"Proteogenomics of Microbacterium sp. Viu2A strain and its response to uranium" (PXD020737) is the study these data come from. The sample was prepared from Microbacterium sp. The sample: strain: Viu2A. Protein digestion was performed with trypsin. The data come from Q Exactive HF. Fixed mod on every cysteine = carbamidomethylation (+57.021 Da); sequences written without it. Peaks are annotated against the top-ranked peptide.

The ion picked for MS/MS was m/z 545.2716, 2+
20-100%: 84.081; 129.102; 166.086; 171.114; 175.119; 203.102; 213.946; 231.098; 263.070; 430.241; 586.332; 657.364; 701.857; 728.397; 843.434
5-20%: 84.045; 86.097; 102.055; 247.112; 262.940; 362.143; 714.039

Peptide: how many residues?
Residue count: 11.

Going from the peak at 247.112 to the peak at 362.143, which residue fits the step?
Observed 115.031, residue mass 115.027, matched to aspartate (D).

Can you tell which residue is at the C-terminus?
Arginine, i.e. R.

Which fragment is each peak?
y1+ at 175.119; y4+ at 430.241; y6+ at 586.332; y7+ at 657.364; y8+ at 728.397; y9+ at 843.434; b2+ at 247.112; b3+ at 362.143; int M[Oxidation]D at 263.070

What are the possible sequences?
VM[Oxidation]DAAGVPTGR
Conf.: confident, 99%

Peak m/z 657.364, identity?
The peak at m/z 657.364 is assigned to y7+, which represents the last 7 residues (AGVPTGR), charge 1+.

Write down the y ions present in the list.
y1, y4, y6, y7, y8 and y9.

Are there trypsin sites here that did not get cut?
None.

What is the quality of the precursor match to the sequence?
Calc. m/z 545.2715, error +0.2 ppm.